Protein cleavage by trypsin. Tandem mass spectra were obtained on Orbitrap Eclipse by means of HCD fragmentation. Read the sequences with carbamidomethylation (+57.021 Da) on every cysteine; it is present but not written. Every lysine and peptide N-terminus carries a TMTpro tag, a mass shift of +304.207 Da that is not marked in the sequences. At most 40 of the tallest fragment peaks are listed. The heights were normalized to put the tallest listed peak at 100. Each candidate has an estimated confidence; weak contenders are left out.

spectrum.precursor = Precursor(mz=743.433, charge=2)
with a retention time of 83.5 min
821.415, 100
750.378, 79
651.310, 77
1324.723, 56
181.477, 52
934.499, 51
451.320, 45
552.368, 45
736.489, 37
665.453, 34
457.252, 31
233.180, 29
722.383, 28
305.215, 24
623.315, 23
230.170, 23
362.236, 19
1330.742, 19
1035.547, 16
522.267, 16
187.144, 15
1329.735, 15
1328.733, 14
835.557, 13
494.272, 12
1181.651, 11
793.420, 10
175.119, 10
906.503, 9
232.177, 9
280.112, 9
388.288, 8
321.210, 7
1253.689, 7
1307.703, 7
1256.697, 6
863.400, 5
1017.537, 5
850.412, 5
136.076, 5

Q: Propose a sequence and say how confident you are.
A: GCEVALTK
How sure: 99%
Close rivals: none

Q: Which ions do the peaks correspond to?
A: 451.320 y(1), 552.368 y(2), 665.453 y(3), 736.489 y(4), 835.557 y(5), 362.236 b(1), 522.267 b(2), 651.310 b(3), 750.378 b(4), 821.415 b(5), 934.499 b(6), 1035.547 b(7), 1017.537 b(7)-H2O, 494.272 a(2), 623.315 a(3), 722.383 a(4), 793.420 a(5), 906.503 a(6), 305.215 whole tag

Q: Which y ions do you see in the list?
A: y1, y2, y3, y4 and y5.

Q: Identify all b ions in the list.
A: b1, b2, b3, b4, b5, b6 and b7.

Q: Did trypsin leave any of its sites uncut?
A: Zero.